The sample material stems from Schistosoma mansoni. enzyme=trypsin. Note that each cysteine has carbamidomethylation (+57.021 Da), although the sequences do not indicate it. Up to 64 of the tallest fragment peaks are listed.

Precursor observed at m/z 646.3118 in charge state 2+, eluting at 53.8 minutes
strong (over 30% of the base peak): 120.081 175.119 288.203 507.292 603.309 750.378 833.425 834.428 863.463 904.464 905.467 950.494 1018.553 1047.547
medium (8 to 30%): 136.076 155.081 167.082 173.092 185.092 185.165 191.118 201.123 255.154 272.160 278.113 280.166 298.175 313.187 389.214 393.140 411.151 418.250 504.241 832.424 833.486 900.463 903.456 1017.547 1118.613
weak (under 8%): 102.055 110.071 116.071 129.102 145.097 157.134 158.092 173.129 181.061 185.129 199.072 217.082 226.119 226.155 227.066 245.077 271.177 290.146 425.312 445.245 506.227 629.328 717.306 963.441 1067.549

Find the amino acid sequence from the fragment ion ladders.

In neutral form, the 2+ precursor at m/z 646.3118 has a mass of 1290.609 Da.

Stepping through the y ions from the C-terminus, beginning from water plus a proton (19.018):
y1 175.119: +156.101 = R
y2 290.146: +115.027 = D
y3 389.214: +99.068 = V
y4 504.241: +115.027 = D
y5 603.309: +99.068 = V
y6 750.378: +147.069 = F
y7 863.463: +113.085 = L/I
y8 950.494: +87.031 = S
y9 1047.547: +97.053 = P
Last y -> MH+ (whole peptide): 244.07 = possibly D + E, or M(+15.99) + P (order not shown)

Sequence with mass gaps: <gap 244.07>PSLFVDVDR. L is written for L/I.

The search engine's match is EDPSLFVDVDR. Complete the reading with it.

ED weighs 244.070, for the gap of 244.07.
The whole peptide comes to 1290.609 Da, against 1290.609 measured.

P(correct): 99%
Assigned peaks: y1 at 175.119; y2 at 290.146; y3 at 389.214; y4 at 504.241; y5 at 603.309; y6 at 750.378; y7 at 863.463; y8 at 950.494; y9 at 1047.547; b2 at 245.077; y1-NH3 at 158.092; b2-H2O at 227.066; b4-H2O at 411.151; a1 at 102.055; a2 at 217.082; int PSL-H2O at 280.166; int PSL at 298.175; int PSLF at 445.245; imm(F) at 120.081